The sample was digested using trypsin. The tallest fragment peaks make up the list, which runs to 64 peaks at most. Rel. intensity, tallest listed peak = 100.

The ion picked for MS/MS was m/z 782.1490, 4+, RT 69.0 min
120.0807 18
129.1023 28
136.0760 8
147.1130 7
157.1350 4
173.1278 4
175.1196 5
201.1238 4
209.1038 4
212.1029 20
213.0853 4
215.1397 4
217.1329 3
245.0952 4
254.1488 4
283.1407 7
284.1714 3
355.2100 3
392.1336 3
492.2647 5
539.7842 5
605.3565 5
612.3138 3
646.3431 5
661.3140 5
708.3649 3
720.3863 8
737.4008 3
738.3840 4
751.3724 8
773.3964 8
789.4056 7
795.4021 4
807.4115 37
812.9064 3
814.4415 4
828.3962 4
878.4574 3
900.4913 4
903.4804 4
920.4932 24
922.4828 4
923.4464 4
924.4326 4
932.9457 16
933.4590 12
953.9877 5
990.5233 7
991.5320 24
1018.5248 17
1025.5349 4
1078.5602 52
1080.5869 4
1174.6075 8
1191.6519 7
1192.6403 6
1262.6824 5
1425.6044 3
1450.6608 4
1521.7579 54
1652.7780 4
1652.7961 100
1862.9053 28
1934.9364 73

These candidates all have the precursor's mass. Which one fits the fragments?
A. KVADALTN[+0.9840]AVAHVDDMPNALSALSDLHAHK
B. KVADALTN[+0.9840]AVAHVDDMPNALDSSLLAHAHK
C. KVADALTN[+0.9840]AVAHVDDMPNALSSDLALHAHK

A, peptide KVADALTN[+0.9840]AVAHVDDMPNALSALSDLHAHK.

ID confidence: very likely
Fragment assignments:
129.1023: y1-H2O+
147.1130: y1+
173.1278: int LS-CO
201.1238: int LS
209.1038: int AH
212.1029: int PN
215.1397: int LT
283.1407: int PNA
284.1714: y2+
355.2100: y3+
492.2647: y4+
539.7842: y10++
605.3565: y5+
646.3431: b13++
720.3863: y6+
737.4008: y14++
789.4056: y7-H2O+
807.4115: y7+
814.4415: b8+
903.4804: y8-NH3+
920.4932: y8+
923.4464: b18-H2O++
991.5320: y9+
1078.5602: y10+
1174.6075: b12-H2O+
1191.6519: y11+
1192.6403: b12+
1262.6824: y12+
1521.7579: b15+
1652.7961: b16+
1934.9364: b19+